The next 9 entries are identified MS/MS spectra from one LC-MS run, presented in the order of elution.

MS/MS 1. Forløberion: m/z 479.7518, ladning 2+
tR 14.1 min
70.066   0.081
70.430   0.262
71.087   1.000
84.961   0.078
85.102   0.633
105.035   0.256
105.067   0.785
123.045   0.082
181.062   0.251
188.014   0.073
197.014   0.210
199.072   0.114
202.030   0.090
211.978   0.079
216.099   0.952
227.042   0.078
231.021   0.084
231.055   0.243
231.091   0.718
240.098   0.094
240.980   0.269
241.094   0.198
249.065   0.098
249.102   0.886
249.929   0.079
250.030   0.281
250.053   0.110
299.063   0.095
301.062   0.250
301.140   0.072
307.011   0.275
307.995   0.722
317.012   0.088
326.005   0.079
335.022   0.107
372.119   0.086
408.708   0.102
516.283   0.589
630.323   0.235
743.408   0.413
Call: SQLNPNASK - 0.90
Fragment matches: 216.099 is b2 | 516.283 is y5 | 743.408 is y7 | 630.323 is y6 | 199.072 is b2-NH3 | 70.066 is imm(P)

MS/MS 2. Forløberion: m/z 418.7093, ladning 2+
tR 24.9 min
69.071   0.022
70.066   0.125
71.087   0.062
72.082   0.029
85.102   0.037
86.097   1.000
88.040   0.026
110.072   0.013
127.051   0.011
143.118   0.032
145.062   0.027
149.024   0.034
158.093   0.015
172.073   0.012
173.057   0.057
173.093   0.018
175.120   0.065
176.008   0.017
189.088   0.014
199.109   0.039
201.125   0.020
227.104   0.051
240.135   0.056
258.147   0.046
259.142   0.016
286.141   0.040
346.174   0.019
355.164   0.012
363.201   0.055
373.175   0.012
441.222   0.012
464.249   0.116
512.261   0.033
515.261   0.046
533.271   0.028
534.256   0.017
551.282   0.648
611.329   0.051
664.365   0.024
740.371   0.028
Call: DGISTSTR - 0.99
Fragment matches: 86.097 is imm(L/I) | 551.282 is y5 | 464.249 is y4 | 175.120 is y1 | 173.057 is b2 | 363.201 is y3 | 258.147 is a3 | 286.141 is b3 | 533.271 is y5-H2O | 145.062 is a2 | 88.040 is a1 | 664.365 is y6 | 201.125 is int(IS) | 346.174 is y3-NH3 | 534.256 is y5-NH3 | 259.142 is y2-NH3 | 158.093 is y1-NH3 | 189.088 is int(ST) | 355.164 is b4-H2O | 373.175 is b4

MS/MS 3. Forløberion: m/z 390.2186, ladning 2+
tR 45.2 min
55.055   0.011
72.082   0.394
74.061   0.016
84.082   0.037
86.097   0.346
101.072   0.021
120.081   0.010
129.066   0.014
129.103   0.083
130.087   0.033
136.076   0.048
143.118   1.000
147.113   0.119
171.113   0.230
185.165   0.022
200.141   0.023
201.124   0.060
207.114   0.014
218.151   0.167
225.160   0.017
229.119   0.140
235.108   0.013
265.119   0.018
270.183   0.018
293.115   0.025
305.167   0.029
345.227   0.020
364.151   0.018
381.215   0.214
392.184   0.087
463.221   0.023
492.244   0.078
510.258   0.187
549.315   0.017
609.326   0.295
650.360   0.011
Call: GLVEYAK - 0.99
Fragment matches: 143.118 is a2 | 72.082 is imm(V) | 86.097 is imm(L/I) | 609.326 is y5 | 171.113 is b2 | 381.215 is y3 | 510.258 is y4 | 218.151 is y2 | 229.119 is int(VE) | 147.113 is y1 | 392.184 is int(VEY) | 129.103 is y1-H2O | 492.244 is y4-H2O | 201.124 is y2-NH3 | 136.076 is imm(Y) | 84.082 is imm(K-NH3) | 130.087 is y1-NH3 | 305.167 is y5 2+ | 293.115 is int(EY) | 463.221 is int(VEYA) | 200.141 is y2-H2O | 265.119 is int(EY-CO) | 270.183 is b3 | 364.151 is int(EYA) | 207.114 is int(YA-CO) | 235.108 is int(YA)

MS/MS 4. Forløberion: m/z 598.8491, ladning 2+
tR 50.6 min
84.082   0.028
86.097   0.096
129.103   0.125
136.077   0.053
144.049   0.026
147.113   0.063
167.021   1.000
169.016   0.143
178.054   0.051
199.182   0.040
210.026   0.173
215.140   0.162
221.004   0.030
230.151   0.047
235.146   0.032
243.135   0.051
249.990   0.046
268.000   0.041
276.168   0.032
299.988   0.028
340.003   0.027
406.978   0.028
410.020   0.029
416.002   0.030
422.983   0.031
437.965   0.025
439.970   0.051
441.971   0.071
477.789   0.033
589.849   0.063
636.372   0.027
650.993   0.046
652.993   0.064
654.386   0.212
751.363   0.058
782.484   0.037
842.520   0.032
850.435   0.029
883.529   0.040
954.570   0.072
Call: EIATKPPEALK - 0.99
Fragment matches: 654.386 is y6 | 215.140 is a2 | 129.103 is y1-H2O | 86.097 is imm(L/I) | 954.570 is y9 | 147.113 is y1 | 589.849 is prec-H2O 2+ | 243.135 is b2 | 883.529 is y8 | 782.484 is y7 | 477.789 is y9 2+ | 84.082 is imm(K-NH3) | 636.372 is y6-H2O

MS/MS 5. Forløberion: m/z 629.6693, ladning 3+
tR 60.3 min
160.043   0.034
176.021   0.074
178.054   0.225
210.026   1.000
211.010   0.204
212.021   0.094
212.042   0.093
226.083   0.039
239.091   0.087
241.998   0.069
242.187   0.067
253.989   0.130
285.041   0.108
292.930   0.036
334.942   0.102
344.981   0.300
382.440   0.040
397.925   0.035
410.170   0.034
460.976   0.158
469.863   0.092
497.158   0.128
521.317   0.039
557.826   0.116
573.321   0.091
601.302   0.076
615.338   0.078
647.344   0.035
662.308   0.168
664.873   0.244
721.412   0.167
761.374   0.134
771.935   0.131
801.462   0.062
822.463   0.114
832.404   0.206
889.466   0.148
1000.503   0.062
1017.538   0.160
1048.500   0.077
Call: ENTTIVDGAGKKAEIQGR - 0.90
Fragment matches: 664.873 is y13 2+ | 721.412 is y14 2+ | 771.935 is y15 2+ | 557.826 is y11 2+ | 822.463 is y16 2+ | 615.338 is y12 2+ | 801.462 is y7 | 226.083 is b2-H2O

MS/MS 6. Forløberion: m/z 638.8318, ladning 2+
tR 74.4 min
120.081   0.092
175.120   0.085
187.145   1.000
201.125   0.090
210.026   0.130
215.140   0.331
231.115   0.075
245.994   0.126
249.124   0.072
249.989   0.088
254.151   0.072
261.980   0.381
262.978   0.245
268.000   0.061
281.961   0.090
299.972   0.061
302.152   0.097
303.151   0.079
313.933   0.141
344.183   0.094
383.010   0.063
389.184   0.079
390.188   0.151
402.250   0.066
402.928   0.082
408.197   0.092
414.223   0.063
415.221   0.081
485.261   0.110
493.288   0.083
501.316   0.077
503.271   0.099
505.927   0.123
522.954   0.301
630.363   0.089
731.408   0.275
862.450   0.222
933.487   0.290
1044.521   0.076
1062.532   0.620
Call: TIEAMTEVVQR - 0.99
Fragment matches: 187.145 is a2 | 1062.532 is y9 | 215.140 is b2 | 933.487 is y8 | 731.408 is y6 | 862.450 is y7 | 344.183 is b3 | 630.363 is y5 | 175.120 is y1 | 415.221 is b4 | 501.316 is y4 | 1044.521 is y9-H2O | 402.250 is y3

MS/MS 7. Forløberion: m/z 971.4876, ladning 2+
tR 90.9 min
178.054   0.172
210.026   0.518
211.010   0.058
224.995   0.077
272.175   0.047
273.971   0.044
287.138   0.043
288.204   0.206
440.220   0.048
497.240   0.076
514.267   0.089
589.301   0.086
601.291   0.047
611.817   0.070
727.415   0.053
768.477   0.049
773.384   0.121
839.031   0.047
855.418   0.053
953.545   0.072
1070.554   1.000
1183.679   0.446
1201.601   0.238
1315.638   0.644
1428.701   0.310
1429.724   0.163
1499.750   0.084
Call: GAVTNAINMPSITAEEAPR - 0.90
Fragment matches: 1070.554 is y10 | 1315.638 is y12 | 1428.701 is y13 | 1201.601 is y11 | 773.384 is y7 | 514.267 is b6 | 1499.750 is y14 | 497.240 is b6-NH3 | 855.418 is b9-NH3 | 601.291 is y5 | 272.175 is y2 | 287.138 is int(TNA)

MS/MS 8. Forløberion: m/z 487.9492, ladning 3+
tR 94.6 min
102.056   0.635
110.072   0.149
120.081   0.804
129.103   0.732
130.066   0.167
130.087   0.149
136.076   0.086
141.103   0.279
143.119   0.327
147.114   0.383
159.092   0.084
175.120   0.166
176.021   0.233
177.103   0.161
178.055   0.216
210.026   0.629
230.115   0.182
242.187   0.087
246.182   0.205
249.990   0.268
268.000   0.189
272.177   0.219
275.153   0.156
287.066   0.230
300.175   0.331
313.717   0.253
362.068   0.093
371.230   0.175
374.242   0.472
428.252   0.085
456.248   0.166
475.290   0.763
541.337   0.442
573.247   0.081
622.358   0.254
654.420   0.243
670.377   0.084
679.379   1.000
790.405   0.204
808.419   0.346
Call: LKEIGLEGFTGAVK - 0.99
Fragment matches: 679.379 is y7 | 120.081 is imm(F) | 475.290 is y5 | 129.103 is y1-H2O | 102.056 is imm(E) | 374.242 is y4 | 541.337 is b5 | 147.114 is y1 | 808.419 is y8 | 622.358 is y6 | 654.420 is b6 | 246.182 is y2 | 790.405 is y8-H2O | 230.115 is int(TGA) | 371.230 is b3 | 130.087 is y1-NH3 | 242.187 is b2 | 428.252 is int(KEIG)

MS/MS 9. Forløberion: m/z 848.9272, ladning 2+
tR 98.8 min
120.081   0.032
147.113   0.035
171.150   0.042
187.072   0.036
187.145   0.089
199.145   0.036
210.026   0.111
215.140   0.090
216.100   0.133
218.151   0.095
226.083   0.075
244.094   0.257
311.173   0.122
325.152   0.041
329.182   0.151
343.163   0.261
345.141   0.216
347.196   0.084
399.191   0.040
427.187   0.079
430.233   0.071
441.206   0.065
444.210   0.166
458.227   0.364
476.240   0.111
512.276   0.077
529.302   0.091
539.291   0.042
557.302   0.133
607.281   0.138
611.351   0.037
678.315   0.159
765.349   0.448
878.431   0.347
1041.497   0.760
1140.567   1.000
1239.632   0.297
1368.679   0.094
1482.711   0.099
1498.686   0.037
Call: LTNEVVYLSAMEEAK - 0.99
Fragment matches: 1140.567 is y10 | 1041.497 is y9 | 765.349 is y7 | 458.227 is b4 | 878.431 is y8 | 1239.632 is y11 | 343.163 is int(NEV) | 244.094 is int(NE) | 345.141 is int(TNE) | 444.210 is int(TNEV) | 678.315 is y6 | 329.182 is b3 | 607.281 is y5 | 216.100 is int(TN) | 557.302 is b5 | 311.173 is b3-H2O | 476.240 is y4 | 1482.711 is y13 | 218.151 is y2 | 1368.679 is y12 | 529.302 is a5 | 215.140 is b2 | 187.145 is a2 | 347.196 is y3 | 226.083 is int(NE-H2O) | 430.233 is a4 | 441.206 is b4-NH3 | 539.291 is b5-H2O | 171.150 is int(VV-CO) | 325.152 is int(NEV-H2O) | 199.145 is int(VV) | 147.113 is y1

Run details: For digestion, trypsin was used. MS instrument: Q Exactive.